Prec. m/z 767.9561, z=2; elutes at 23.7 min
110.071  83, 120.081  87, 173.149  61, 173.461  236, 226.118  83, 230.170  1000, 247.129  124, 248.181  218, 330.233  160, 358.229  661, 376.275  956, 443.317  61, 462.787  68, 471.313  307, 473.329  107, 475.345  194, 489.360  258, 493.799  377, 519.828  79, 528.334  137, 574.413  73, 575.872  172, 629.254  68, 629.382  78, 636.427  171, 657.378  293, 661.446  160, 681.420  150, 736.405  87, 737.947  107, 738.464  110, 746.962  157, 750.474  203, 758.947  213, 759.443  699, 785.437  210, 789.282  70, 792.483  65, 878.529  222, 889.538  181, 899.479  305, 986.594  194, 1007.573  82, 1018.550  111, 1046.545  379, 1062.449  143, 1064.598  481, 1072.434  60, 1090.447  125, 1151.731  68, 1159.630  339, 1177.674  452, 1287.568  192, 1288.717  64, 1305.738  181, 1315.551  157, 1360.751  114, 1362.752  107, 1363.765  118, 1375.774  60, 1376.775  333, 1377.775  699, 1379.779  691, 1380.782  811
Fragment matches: 230.170 cleaved tag, 376.275 y1, 759.443 precursor-17(2+), 358.229 b1, 1064.598 y7, 1177.674 y8, 1046.545 b7, 1159.630 b8, 471.313 b2, 899.479 b6, 657.378 b4, 489.360 y2, 878.529 y5, 758.947 precursor-18(2+), 785.437 b5, 750.474 y4, 636.427 y3, 330.233 a1, 528.334 b3, 1018.550 a7, 120.081 Imm-F, 1007.573 y6, 629.382 a4, 443.317 a2
Match: [TMT6plex]-QLGEQNFIK[TMT6plex] 99%
PTMs: a TMT 6/10/11-plex tag on the N-terminus and a TMT 6/10/11-plex tag on K9
Precursor mass error: +3.6 ppm
Matched intensity: 52%
Source protein: Dynein axonemal heavy chain 2 (DNAH2, Q9P225)
Taxon: Homo sapiens

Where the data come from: Taxon: Homo sapiens. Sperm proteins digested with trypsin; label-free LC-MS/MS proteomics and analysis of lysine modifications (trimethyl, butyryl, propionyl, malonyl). The sample: material: sperm from semen; clinical group: normal. The protease used was trypsin. Fragmentation by HCD; spectra measured on Orbitrap Fusion.